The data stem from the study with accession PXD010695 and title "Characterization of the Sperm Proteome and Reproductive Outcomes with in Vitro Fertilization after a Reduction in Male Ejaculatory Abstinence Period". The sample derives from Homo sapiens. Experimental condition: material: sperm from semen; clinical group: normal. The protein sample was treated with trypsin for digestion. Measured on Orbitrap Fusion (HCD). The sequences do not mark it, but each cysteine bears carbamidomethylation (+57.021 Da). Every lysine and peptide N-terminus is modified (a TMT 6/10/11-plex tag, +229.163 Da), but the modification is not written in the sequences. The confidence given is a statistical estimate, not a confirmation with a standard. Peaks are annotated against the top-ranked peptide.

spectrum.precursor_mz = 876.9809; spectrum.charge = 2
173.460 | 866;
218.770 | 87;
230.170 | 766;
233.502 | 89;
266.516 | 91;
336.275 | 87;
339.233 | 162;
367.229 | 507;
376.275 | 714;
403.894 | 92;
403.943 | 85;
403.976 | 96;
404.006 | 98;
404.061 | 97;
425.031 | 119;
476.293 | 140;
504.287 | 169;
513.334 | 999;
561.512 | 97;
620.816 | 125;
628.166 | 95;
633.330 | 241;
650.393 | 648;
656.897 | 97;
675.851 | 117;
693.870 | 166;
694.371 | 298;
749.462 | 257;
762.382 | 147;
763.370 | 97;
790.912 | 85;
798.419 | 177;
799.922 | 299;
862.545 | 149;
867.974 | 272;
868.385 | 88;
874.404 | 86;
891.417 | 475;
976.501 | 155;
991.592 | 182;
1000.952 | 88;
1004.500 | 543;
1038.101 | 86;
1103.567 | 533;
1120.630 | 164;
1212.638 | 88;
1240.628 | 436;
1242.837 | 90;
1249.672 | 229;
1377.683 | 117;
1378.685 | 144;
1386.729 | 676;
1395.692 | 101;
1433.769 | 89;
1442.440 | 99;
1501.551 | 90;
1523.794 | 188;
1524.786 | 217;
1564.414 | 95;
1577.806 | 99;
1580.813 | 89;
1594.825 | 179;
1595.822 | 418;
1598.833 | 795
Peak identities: {"376.275": "y1", "513.334": "y2", "650.393": "y3", "749.462": "y4", "862.545": "y5", "991.592": "y6", "1120.630": "y7", "1249.672": "y8", "1386.729": "y9", "693.870": "y9^2", "367.229": "b1", "504.287": "b2", "633.330": "b3", "891.417": "b5", "1004.500": "b6", "1103.567": "b7", "1240.628": "b8", "620.816": "b8^2", "1377.683": "b9", "339.233": "a1", "476.293": "a2", "976.501": "a6", "1212.638": "a8", "867.974": "parent-H2O^2", "230.170": "whole tag", "1378.685": "b9 M+1"}
Best hit: HHEEEIVHHK, confident, 99%
Mods: only the fixed ones
Elemental formula: C72[13C]8H123N21[15N]2O21
Theoretical neutral mass: 1751.9473 Da
Bond coverage: 9 of 9